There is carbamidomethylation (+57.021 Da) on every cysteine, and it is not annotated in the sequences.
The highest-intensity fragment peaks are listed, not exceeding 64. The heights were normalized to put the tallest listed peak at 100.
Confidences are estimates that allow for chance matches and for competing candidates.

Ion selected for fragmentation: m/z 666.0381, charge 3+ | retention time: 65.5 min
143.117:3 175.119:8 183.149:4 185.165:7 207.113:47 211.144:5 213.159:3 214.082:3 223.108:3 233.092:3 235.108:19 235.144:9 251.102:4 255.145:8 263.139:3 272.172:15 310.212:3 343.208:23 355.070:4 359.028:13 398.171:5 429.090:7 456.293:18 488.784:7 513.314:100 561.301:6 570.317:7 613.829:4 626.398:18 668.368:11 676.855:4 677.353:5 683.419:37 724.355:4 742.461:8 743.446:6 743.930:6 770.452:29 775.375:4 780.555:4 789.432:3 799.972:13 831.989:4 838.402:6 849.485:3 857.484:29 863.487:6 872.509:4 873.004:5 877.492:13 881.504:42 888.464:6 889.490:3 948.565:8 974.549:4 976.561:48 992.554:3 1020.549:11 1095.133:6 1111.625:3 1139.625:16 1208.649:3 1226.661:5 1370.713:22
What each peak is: y1 (175.119) | int PL-28 (183.149) | int LV-28 (185.165) | a2 (207.113) | int PL (211.144) | int LV (213.159) | int YS-28 (223.108) | int YS-18 (233.092) | b2 (235.108) | int VY-28 (235.144) | int YS (251.102) | y2-17 (255.145) | int VY (263.139) | y2 (272.172) | int PLV (310.212) | y3 (343.208) | b3 (398.171) | y4 (456.293) | b8^2 (488.784) | y5 (513.314) | b9^2 (570.317) | b10^2 (613.829) | y6 (626.398) | b12-18^2 (676.855) | b12-18^2+i (677.353) | y7 (683.419) | y8 (770.452) | y15^2 (799.972) | y9 (857.484) | b7 (877.492) | y16^2 (881.504) | a8 (948.565) | b8 (976.561) | y10 (1020.549) | a9 (1111.625) | b9 (1139.625) | b10-18 (1208.649) | b10 (1226.661) | b12 (1370.713)
Best hit: SFYIRPLVYSSGLGIAPR - 99%
Elemental formula: C94H146N24O24
Precursor mass error: -0.9 ppm
Backbone bonds with an ion: 13 of 17
From protein: Probable branched-chain-amino-acid aminotransferase (ilvE, P54691)
Protein positions: 95-112
Taxon: Synechocystis sp.
Observed mass: 1995.092 Da
Order not fixed by the main ion series: S1-F2, I4-L7

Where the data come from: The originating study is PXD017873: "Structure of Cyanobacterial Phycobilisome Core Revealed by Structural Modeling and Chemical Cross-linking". The biological material was derived from Synechocystis sp. PCC 6803 substr. GT-S. Phycobilisome core was cross-linked with BS3-H12/D12 (10-, 50- or 100-fold excess), quenched with Tris, desalted and acetone precipitated. It was reduced with TCEP, alkylated with iodoacetamide and digested with Lys-C and trypsin, then analysed by LC-MS/MS on a Q Exactive HF. The sample: treatment: BS3 chemical cross-linking. Digestion of the proteins employed trypsin. The instrument in this experiment was Q Exactive HF.